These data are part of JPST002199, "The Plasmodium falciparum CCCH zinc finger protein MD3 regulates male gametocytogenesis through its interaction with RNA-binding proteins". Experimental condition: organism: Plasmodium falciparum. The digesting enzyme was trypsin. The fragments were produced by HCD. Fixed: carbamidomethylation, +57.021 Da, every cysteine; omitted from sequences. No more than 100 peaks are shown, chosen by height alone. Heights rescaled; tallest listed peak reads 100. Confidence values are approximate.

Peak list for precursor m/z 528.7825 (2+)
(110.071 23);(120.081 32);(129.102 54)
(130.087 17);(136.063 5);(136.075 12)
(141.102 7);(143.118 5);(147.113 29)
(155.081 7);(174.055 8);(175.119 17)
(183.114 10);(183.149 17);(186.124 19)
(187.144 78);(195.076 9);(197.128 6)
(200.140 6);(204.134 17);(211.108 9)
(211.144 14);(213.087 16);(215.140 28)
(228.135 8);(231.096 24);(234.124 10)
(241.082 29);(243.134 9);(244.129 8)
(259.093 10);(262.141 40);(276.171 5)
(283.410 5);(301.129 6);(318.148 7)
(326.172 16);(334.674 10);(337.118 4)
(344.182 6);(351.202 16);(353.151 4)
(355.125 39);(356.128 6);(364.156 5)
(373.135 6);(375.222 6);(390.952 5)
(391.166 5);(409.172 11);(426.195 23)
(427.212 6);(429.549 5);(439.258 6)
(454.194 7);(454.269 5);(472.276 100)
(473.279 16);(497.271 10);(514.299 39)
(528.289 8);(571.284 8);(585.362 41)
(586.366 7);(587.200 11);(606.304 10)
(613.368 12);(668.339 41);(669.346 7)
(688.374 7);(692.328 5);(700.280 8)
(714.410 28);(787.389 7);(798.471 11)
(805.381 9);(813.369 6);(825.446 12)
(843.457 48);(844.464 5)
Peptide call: EENVLPIDK (0.99)
Precursor mass error: +0.5 ppm
Intensity explained: 38%
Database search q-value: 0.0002
Neutral mass: 1055.550 Da
Order taken from the database: none
Fragment annotation: 472.276 y4, 129.102 y1-H2O, 585.362 y5, 262.141 y2, 355.125 b3-H2O, 241.082 b2-H2O, 147.113 y1, 231.096 a2, 130.087 y1-NH3, 326.172 internal-PID, 473.279 y4 13C, 798.471 y7, 259.093 b2, 244.129 y2-H2O, 586.366 y5 13C, 454.194 b4-H2O, 356.128 b3-H2O 13C, 373.135 b3, 375.222 y3, 439.258 internal-LPID, 454.269 y4-H2O
Further peaks fit a co-eluting peptide: TLETVPLER (2+, m/z 529.30): 175.119 y1, 215.140 b2, 344.182 b3, 514.299 y4, 613.368 y5, 714.410 y6, 843.457 y7